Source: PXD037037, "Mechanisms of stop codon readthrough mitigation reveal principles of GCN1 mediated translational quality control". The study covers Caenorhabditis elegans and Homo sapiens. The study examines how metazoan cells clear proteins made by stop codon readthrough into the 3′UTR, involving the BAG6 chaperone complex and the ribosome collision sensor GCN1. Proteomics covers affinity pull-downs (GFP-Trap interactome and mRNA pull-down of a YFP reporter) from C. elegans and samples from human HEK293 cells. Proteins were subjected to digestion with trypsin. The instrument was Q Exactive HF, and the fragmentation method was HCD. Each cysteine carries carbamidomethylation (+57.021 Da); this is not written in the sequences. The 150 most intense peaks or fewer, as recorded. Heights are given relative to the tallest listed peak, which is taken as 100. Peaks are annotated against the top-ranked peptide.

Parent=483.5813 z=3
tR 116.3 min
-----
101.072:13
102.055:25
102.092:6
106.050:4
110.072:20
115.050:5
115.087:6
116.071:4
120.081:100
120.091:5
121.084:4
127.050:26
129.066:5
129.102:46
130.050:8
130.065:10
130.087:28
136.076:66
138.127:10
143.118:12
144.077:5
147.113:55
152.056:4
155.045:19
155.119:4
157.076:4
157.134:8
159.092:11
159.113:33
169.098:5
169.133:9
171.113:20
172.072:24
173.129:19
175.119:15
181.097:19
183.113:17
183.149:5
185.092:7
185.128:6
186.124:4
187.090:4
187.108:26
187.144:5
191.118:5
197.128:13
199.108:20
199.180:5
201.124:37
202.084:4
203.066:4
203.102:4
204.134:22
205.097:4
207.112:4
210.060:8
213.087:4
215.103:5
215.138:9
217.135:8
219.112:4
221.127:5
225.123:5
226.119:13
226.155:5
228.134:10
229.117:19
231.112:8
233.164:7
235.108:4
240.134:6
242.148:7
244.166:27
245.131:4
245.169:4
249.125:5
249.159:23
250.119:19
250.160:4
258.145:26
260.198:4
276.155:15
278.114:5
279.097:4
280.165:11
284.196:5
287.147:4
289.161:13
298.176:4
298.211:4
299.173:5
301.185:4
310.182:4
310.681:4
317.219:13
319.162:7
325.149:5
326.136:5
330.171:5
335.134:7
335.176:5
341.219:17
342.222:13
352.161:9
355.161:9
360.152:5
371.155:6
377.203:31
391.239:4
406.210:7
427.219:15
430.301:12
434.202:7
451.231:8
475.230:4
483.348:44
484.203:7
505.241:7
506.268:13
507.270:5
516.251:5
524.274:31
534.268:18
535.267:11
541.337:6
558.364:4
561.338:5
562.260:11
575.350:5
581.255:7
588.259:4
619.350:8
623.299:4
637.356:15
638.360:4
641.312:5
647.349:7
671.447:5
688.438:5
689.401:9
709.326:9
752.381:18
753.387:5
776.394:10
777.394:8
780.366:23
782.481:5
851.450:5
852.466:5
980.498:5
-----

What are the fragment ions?
y_1 +K at 147.113, y_2 +E at 276.155, y_3 +T at 377.203, y_4 +F at 524.274, y_5 +L at 637.356, y_6 +D at 752.381, y_7 +V at 851.450, y_8 +E at 980.498, b_2 +GN at 172.072, y_1-H2O at 129.102, y_1-NH3 at 130.087, y_2-H2O at 258.145, y_5-H2O at 619.350, b_2-NH3 at 155.045, b_4-H2O at 352.161, b_5-H2O at 451.231, b_6-NH3 at 581.255, a_2 at 144.077, internal PTV-H2O at 280.165, internal PTV at 298.176, internal PTVE at 427.219, internal PTVEVD at 641.312, imm(E) at 102.055, imm(F) at 120.081, imm(F) M+1 at 121.084, y_5 M+1 at 638.360, y_6 M+1 at 753.387

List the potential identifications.
GNPTVEVDLFTEK
Certainty: high
Likely co-fragmented peptide: FRETIELQIGLK (3+), giving y_2 at 260.198, y_3 at 317.219, y_4 at 430.301, b_4 at 534.268, y_5 at 558.364, b_5 at 647.349, y_6 at 671.447, b_6 at 776.394